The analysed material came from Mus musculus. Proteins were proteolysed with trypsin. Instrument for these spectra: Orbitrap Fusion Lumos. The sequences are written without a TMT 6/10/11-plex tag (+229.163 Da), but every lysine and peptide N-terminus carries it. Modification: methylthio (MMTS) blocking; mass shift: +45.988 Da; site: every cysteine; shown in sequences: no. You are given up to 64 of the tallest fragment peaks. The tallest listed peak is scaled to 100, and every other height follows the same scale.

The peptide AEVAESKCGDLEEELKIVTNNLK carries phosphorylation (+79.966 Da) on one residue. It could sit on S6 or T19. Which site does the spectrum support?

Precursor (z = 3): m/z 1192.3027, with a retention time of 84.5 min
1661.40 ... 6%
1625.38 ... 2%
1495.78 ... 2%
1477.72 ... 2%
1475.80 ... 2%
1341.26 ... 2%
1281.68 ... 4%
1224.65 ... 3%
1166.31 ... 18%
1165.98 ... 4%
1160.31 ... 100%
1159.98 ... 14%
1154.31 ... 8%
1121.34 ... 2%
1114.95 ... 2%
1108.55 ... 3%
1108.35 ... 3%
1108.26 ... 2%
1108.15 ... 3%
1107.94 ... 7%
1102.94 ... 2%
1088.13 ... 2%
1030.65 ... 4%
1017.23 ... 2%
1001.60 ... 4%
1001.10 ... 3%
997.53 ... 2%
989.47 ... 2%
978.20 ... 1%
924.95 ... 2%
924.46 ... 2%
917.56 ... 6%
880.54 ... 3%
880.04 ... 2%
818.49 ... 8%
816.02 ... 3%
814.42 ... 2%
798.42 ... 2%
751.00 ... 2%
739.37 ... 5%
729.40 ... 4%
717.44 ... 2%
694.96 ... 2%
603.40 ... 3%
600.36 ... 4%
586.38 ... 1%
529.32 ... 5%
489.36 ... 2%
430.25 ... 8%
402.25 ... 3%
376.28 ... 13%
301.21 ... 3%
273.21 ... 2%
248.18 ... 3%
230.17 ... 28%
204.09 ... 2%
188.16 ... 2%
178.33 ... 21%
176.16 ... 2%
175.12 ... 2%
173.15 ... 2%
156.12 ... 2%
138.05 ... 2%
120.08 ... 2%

The site turns out to be S6: AEVAES[Phospho]KCGDLEEELKIVTNNLK. Compatible with y5 at 818.49, y6 at 917.56 and y7 at 1030.65: S6. Not compatible: T19.

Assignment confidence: 99%
Matched peaks: y1 (376.28); y2 (489.36); y3 (603.40); y4 (717.44); y5 (818.49); y6 (917.56); y7 (1030.65); y9^2+ (751.00); y11^2+ (880.04); y13^2+ (1001.10); b1 (301.21); b2 (430.25); b3 (529.32); b4 (600.36); b5 (729.40); y3-NH3 (586.38); b6-H3PO4 (798.42); a1 (273.21); a2 (402.25); whole tag (230.17); y11^2+ iso1 (880.54); y13^2+ iso1 (1001.60)